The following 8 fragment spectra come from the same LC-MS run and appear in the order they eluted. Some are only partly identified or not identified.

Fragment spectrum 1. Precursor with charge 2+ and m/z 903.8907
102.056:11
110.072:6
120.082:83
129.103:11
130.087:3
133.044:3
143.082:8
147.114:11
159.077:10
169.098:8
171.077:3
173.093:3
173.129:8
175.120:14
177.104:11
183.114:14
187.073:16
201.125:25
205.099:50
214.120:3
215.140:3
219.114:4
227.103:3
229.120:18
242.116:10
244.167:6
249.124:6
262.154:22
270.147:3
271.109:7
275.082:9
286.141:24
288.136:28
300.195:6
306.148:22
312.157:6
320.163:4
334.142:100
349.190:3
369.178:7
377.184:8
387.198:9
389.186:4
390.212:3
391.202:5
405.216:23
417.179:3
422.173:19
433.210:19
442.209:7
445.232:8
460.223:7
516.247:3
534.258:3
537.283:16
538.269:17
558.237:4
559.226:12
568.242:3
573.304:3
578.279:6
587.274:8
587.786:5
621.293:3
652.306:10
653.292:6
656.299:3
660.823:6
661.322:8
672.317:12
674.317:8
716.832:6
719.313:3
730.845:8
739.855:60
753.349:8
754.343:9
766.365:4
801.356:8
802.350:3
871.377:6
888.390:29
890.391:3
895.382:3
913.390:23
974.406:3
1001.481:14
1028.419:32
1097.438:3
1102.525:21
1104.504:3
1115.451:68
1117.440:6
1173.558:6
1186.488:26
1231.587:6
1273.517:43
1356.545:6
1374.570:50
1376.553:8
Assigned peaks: 175.120: y1+ | 262.154: y2+ | 390.212: y3+ | 537.283: y4+ | 652.306: y5+ | 753.349: y6+ | 913.390: y7+ | 1028.419: y8+ | 1115.451: y9+ | 1186.488: y10+ | 1273.517: y11+ | 1374.570: y12+ | 205.099: b2+ | 334.142: b3+ | 433.210: b4+ | 534.258: b5+ | 621.293: b6+ | 1097.438: y9-H2O+ | 1356.545: y12-H2O+ | 516.247: b5-H2O+ | 674.317: b7-H2O+ | 177.104: a2+ | 306.148: a3+ | 405.216: a4+ | 895.382: precursor-NH3++ | 159.077: internal SA | 173.129: internal VT-CO | 183.114: internal VT-H2O | 187.073: internal GE | 201.125: internal VT | 229.120: internal EV | 286.141: internal GEV | 102.056: imm E | 120.082: imm F | 133.044: imm C(cam)
Best candidate: FGEVTSASN[+0.9840]C[+57.0215]TDFQSR
Estimated confidence: 99%

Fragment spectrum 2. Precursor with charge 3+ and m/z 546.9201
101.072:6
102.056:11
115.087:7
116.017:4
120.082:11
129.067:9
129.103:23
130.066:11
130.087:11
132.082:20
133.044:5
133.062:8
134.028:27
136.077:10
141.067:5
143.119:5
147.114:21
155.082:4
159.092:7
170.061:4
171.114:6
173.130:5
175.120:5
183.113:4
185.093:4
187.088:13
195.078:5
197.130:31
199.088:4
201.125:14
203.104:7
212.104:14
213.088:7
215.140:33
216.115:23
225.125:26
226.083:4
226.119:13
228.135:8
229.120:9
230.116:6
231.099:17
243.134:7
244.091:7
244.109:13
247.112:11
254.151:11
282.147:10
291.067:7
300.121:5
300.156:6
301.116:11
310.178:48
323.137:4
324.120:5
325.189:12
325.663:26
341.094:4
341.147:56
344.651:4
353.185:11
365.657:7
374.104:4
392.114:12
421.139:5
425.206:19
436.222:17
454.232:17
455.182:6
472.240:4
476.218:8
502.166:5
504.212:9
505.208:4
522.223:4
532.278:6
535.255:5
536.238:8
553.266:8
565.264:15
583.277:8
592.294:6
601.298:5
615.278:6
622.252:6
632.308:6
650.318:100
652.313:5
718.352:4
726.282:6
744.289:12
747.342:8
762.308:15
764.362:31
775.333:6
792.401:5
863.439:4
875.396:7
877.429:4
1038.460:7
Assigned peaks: 147.114: y1+ | 310.178: y2+ | 425.206: y3+ | 553.266: y4+ | 650.318: y5+ | 325.663: y5++ | 1038.460: y8+ | 243.134: b2+ | 300.156: b3+ | 472.240: b5+ | 129.103: y1-H2O+ | 130.087: y1-NH3+ | 535.255: y4-H2O+ | 536.238: y4-NH3+ | 632.308: y5-H2O+ | 747.342: y6-H2O+ | 225.125: b2-H2O+ | 282.147: b3-H2O+ | 353.185: b4-H2O+ | 454.232: b5-H2O+ | 583.277: b6-H2O+ | 102.056: a1+ | 215.140: a2+ | 212.104: internal GAT-H2O | 230.116: internal GAT | 341.147: internal N[+0.9840]PQ | 504.212: internal TEC[+57.0215]I | 101.072: imm Q | 133.044: imm C(cam) | 136.077: imm Y
Best candidate: ELGATEC[+57.0215]IN[+0.9840]PQDYK
Estimated confidence: 95%

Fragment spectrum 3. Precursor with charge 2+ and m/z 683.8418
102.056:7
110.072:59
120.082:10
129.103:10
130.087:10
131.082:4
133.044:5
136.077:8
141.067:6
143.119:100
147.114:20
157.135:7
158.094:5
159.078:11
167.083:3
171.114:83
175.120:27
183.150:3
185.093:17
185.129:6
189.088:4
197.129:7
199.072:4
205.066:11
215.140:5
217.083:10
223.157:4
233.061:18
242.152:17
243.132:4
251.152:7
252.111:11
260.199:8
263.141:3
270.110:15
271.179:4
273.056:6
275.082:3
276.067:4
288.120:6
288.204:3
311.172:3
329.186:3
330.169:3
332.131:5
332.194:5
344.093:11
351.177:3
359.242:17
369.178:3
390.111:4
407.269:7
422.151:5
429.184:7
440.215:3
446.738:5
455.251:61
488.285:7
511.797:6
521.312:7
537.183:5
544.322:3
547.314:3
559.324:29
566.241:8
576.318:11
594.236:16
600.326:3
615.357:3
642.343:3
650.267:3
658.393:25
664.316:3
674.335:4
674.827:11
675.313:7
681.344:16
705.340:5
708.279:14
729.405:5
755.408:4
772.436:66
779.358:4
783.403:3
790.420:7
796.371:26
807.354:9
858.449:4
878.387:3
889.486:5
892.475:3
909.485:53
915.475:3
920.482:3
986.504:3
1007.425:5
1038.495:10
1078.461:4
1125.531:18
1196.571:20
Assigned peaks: 147.114: y1+ | 260.199: y2+ | 407.269: y3+ | 521.312: y4+ | 681.344: y5+ | 796.371: y6+ | 1038.495: y8+ | 1125.531: y9+ | 1196.571: y10+ | 171.114: b2+ | 242.152: b3+ | 329.186: b4+ | 129.103: y1-H2O+ | 130.087: y1-NH3+ | 664.316: y5-NH3+ | 311.172: b4-H2O+ | 440.215: b5-H2O+ | 143.119: a2+ | 270.110: internal ASQ[+0.9840]-H2O | 288.120: internal ASQ[+0.9840] | 330.169: internal SQ[+0.9840]L | 390.111: internal DC[+57.0215]N | 422.151: internal C[+57.0215]NF | 537.183: internal DC[+57.0215]NF | 120.082: imm F | 133.044: imm C(cam)
Best candidate: AVASQ[+0.9840]LDC[+57.0215]NFLK
Estimated confidence: 99%

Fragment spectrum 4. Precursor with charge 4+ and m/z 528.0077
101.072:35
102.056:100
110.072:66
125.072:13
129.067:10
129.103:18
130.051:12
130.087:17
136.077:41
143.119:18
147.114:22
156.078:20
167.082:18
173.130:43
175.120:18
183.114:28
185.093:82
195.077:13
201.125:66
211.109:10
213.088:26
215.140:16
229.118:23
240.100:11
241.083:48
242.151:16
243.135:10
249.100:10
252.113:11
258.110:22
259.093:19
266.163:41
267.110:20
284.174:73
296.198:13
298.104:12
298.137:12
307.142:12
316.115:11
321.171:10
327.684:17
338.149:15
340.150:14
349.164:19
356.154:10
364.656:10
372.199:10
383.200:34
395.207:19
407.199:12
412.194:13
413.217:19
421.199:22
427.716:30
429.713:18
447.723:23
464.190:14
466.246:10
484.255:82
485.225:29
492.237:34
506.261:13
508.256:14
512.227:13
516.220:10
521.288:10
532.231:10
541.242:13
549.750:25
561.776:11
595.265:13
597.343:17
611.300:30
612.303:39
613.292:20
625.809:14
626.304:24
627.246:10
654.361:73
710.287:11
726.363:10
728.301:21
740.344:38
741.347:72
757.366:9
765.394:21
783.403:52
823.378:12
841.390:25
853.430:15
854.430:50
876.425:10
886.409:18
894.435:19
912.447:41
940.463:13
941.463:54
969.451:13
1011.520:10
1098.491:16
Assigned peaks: 147.114: y1+ | 284.174: y2+ | 413.217: y3+ | 484.255: y4+ | 597.343: y5+ | 654.361: y6+ | 327.684: y6++ | 783.403: y7+ | 912.447: y8+ | 1011.520: y9+ | 506.261: y9++ | 213.088: b2+ | 464.190: b5+ | 728.301: b7+ | 364.656: b7++ | 841.390: b8+ | 421.199: b8++ | 969.451: b9+ | 485.225: b9++ | 1098.491: b10+ | 549.750: b10++ | 129.103: y1-H2O+ | 130.087: y1-NH3+ | 266.163: y2-H2O+ | 395.207: y3-H2O+ | 466.246: y4-H2O+ | 765.394: y7-H2O+ | 383.200: y7-H2O++ | 894.435: y8-H2O+ | 447.723: y8-H2O++ | 561.776: y10-H2O++ | 625.809: y11-H2O++ | 626.304: y11-NH3++ | 195.077: b2-H2O+ | 710.287: b7-H2O+ | 823.378: b8-H2O+ | 412.194: b8-H2O++ | 541.242: b10-NH3++ | 185.093: a2+ | 201.125: internal EV-CO | 211.109: internal EV-H2O | 215.140: internal TL | 229.118: internal EV | 240.100: internal QE-H2O | 241.083: internal EE-H2O | 242.151: internal LQ | 252.113: internal GGH | 258.110: internal QE | 259.093: internal EE | 267.110: internal Q[+0.9840]H | 298.104: internal EEG-H2O | 316.115: internal EEG | 338.149: internal AQ[+0.9840]H | 349.164: internal PGGH | 512.227: internal PGGHY | 101.072: imm Q | 102.056: imm E | 110.072: imm H | 136.077: imm Y
Best candidate: DPGGHYTLQEVEEGLAQ[+0.9840]HK
Estimated confidence: 98%

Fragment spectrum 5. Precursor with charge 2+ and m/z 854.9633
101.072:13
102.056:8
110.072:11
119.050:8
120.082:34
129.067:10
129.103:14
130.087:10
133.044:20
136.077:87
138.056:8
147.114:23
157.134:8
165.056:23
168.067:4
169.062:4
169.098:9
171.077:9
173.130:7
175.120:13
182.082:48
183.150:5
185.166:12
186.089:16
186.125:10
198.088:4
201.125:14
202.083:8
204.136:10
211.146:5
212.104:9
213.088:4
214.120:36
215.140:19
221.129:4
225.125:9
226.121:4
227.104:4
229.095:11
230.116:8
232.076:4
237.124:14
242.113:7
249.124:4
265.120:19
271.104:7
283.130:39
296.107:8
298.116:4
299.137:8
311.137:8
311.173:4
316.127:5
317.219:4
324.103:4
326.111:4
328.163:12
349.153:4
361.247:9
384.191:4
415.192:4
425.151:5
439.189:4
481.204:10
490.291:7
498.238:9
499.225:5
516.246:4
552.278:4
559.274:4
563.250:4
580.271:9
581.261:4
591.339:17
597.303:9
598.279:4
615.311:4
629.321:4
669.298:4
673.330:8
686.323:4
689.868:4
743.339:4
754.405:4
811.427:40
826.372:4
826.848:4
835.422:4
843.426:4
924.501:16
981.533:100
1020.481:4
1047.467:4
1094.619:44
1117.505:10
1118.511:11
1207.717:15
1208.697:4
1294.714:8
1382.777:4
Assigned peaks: 147.114: y1+ | 361.247: y3+ | 490.291: y4+ | 591.339: y5+ | 754.405: y6+ | 811.427: y7+ | 924.501: y8+ | 981.533: y9+ | 1094.619: y10+ | 1207.717: y11+ | 1294.714: y12+ | 214.120: b2+ | 328.163: b3+ | 415.192: b4+ | 615.311: b6+ | 129.103: y1-H2O+ | 130.087: y1-NH3+ | 311.137: b3-NH3+ | 597.303: b6-H2O+ | 598.279: b6-NH3+ | 186.125: a2+ | 173.130: internal SL-CO | 201.125: internal SL | 202.083: internal NS | 215.140: internal TL | 229.095: internal NN | 237.124: internal YT-CO | 265.120: internal YT | 298.116: internal NNS-H2O | 316.127: internal NNS | 136.077: imm Y
Best candidate: VNNSSLIGLGYTQ[+0.9840]TLK
Estimated confidence: 99%

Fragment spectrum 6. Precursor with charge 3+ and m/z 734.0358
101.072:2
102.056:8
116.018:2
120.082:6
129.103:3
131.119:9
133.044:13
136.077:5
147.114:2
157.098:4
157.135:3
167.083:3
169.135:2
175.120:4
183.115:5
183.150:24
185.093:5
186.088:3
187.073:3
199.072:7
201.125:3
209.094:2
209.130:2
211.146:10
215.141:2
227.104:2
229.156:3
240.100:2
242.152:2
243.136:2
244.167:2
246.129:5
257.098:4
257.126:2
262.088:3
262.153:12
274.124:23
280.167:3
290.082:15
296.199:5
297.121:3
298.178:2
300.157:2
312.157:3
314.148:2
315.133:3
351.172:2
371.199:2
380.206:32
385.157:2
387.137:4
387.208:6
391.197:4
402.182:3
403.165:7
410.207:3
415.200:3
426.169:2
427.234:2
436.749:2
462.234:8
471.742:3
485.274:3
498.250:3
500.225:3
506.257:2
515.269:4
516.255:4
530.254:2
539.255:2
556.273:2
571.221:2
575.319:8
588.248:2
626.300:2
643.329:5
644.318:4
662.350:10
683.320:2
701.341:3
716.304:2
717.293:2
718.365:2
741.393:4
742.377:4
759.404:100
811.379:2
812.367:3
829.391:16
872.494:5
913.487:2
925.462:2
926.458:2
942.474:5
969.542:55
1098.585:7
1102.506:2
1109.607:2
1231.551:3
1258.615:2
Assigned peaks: 175.120: y1+ | 262.153: y2+ | 391.197: y3+ | 462.234: y4+ | 575.319: y5+ | 662.350: y6+ | 759.404: y7+ | 380.206: y7++ | 872.494: y8+ | 436.749: y8++ | 969.542: y9+ | 485.274: y9++ | 1098.585: y10+ | 1258.615: y11+ | 274.124: b2+ | 387.208: b3+ | 515.269: b4+ | 644.318: b5+ | 701.341: b6+ | 829.391: b7+ | 942.474: b8+ | 1102.506: b9+ | 1231.551: b10+ | 741.393: y7-H2O+ | 742.377: y7-NH3+ | 371.199: y7-H2O++ | 626.300: b5-H2O+ | 683.320: b6-H2O+ | 811.379: b7-H2O+ | 812.367: b7-NH3+ | 246.129: a2+ | 157.098: internal PS-CO | 167.083: internal PS-H2O | 183.115: internal SL-H2O | 183.150: internal PL-CO | 185.093: internal PS | 186.088: internal GQ | 187.073: internal Q[+0.9840]G | 201.125: internal SL | 209.094: internal EP-H2O | 211.146: internal PL | 227.104: internal EP | 242.152: internal LQ | 262.088: internal C[+57.0215]E-CO | 280.167: internal LPS-H2O | 290.082: internal C[+57.0215]E | 298.178: internal LPS | 315.133: internal QQ[+0.9840]G | 385.157: internal LC[+57.0215]E-H2O | 387.137: internal C[+57.0215]EP | 402.182: internal C[+57.0215]LQ | 403.165: internal LC[+57.0215]E | 101.072: imm Q | 102.056: imm E | 133.044: imm C(cam)
Best candidate: LC[+57.0215]LQQ[+0.9840]GQLC[+57.0215]EPLPSLAESR
Estimated confidence: 60%
Lower-ranked matches: LC[+57.0215]LQ[+0.9840]QGQLC[+57.0215]EPLPSLAESR (25%); LC[+57.0215]LQQGQ[+0.9840]LC[+57.0215]EPLPSLAESR (15%)

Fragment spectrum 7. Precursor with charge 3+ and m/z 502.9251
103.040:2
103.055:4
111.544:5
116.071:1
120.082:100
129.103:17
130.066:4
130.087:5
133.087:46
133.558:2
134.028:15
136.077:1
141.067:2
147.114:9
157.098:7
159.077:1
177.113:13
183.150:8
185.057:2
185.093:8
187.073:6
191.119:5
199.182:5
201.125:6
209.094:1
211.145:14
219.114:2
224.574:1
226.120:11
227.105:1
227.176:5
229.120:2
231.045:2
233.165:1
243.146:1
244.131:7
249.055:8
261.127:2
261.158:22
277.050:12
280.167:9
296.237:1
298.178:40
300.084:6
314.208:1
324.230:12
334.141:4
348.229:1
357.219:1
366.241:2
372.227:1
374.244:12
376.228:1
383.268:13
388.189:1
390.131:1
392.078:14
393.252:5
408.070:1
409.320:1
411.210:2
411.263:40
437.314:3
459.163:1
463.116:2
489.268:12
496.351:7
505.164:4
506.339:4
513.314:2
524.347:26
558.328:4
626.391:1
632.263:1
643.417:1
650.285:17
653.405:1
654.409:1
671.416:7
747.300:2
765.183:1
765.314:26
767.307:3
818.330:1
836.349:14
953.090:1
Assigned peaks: 147.114: y1+ | 650.285: y5+ | 765.314: y6+ | 836.349: y7+ | 185.093: b2+ | 298.178: b3+ | 411.263: b4+ | 524.347: b5+ | 671.416: b6+ | 129.103: y1-H2O+ | 130.087: y1-NH3+ | 244.131: y2-H2O+ | 747.300: y6-H2O+ | 280.167: b3-H2O+ | 393.252: b4-H2O+ | 506.339: b5-H2O+ | 653.405: b6-H2O+ | 157.098: a2+ | 383.268: a4+ | 496.351: a5+ | 643.417: a6+ | 159.077: internal AD-CO | 183.150: internal PL-CO | 187.073: internal AD | 191.119: internal FA-CO | 199.182: internal LI-CO | 201.125: internal DL-CO | 211.145: internal PL | 219.114: internal FA | 227.176: internal LI | 229.120: internal DL | 324.230: internal PLI | 334.141: internal FAD | 374.244: internal IIF | 437.314: internal PLII | 120.082: imm F
Best candidate: SPLIIFADC[+57.0215]DLN[+0.9840]K
Estimated confidence: 99%

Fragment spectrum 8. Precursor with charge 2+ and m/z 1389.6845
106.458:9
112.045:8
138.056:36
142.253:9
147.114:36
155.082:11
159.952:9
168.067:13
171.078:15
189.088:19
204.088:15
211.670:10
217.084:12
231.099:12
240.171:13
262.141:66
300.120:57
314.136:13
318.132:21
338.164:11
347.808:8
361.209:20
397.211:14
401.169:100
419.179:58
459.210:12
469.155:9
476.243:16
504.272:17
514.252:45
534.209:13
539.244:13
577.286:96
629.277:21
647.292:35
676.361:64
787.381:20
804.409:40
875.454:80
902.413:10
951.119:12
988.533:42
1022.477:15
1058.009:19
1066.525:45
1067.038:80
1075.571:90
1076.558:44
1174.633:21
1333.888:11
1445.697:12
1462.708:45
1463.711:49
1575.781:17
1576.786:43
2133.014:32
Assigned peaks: 147.114: y1+ | 262.141: y2+ | 361.209: y3+ | 476.243: y4+ | 577.286: y5+ | 676.361: y6+ | 804.409: y7+ | 875.454: y8+ | 988.533: y9+ | 1075.571: y10+ | 1174.633: y11+ | 1463.711: y13+ | 1576.786: y14+ | 1067.038: y20++ | 189.088: b2+ | 318.132: b3+ | 419.179: b4+ | 459.210: y4-NH3+ | 787.381: y7-NH3+ | 1445.697: y13-H2O+ | 1058.009: y20-H2O++ | 171.078: b2-H2O+ | 300.120: b3-H2O+ | 401.169: b4-H2O+ | 514.252: b5-H2O+ | 629.277: b6-NH3+ | 217.084: internal SE | 231.099: internal ET | 314.136: internal PTD
Best candidate: TSETINPTDGSVIC[+57.0215]Q[+0.9840]VSLAQVTDVDK
Estimated confidence: 70%
Lower-ranked matches: TSETIN[+0.9840]PTDGSVIC[+57.0215]QVSLAQVTDVDK (25%)

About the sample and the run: The sample is from Homo sapiens. The protease here was trypsin. Peptide fragmentation: HCD.